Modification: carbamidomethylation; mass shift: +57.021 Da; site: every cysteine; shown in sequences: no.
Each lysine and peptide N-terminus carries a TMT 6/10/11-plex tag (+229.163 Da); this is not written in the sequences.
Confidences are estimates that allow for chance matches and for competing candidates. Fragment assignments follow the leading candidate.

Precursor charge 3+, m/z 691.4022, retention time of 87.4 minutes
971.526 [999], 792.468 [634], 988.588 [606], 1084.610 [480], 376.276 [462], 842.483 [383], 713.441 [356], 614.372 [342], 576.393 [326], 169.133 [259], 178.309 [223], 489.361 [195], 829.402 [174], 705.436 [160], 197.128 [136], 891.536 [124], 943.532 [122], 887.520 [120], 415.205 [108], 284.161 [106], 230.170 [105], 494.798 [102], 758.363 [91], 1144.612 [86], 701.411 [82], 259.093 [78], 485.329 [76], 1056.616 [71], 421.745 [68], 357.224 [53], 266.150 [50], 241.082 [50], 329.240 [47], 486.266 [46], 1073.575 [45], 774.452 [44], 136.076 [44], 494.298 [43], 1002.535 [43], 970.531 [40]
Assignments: {"376.276": "y1 +K", "489.361": "y2 +L", "576.393": "y3 +S", "705.436": "y4 +E", "792.468": "y5 +S", "891.536": "y6 +V", "988.588": "y7 +P", "494.798": "y7^2", "329.240": "b1 +V", "485.329": "b3 +GV", "614.372": "b4 +E", "713.441": "b5 +V", "842.483": "b6 +E", "971.526": "b7 +E", "1084.610": "b8 +L", "774.452": "y5-18", "943.532": "a7", "1056.616": "a8", "169.133": "int(PV-28)", "197.128": "int(PV)", "241.082": "int(EE-18)", "259.093": "int(EE)", "266.150": "int(PVS-18)", "284.161": "int(PVS)", "230.170": "intact tag"}
Candidate peptides:
#1 VGVEVEELPVSESLK (confident)
PTMs: only the fixed ones | Formula: C87[13C]8H160N18[15N]2O30 | Calculated monoisotopic mass: 2071.1818 Da | Precursor mass error: +1.4 ppm | Explained intensity: 83%
Probable co-eluting peptide: NQDGNAVAADSVWLLNR, 3+, precursor 691.36. Ions: y5 701.411, b5 758.363, b6 829.402, y8 1002.535, y9 1073.575, y10 1144.612

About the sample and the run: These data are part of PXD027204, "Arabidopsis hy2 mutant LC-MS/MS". Species: Arabidopsis thaliana. The study asks how the phytochromobilin synthase gene HY2 takes part in the salt stress response of Arabidopsis. Seedlings of wild type (Col-4) and the hy2 mutant were treated with 200 mM NaCl or water (mock) for 5 h. Proteins were compared by TMT6-labelled quantitative proteomics with peptide pre-fractionation. Experimental condition: strain: Col-4; material: seedlings; genotype: wild type; medium: half-strength Murashige and Skoog, 1% sucrose, agar; fraction: 5. Cleaved with trypsin. Acquisition: HCD on Orbitrap Fusion Lumos.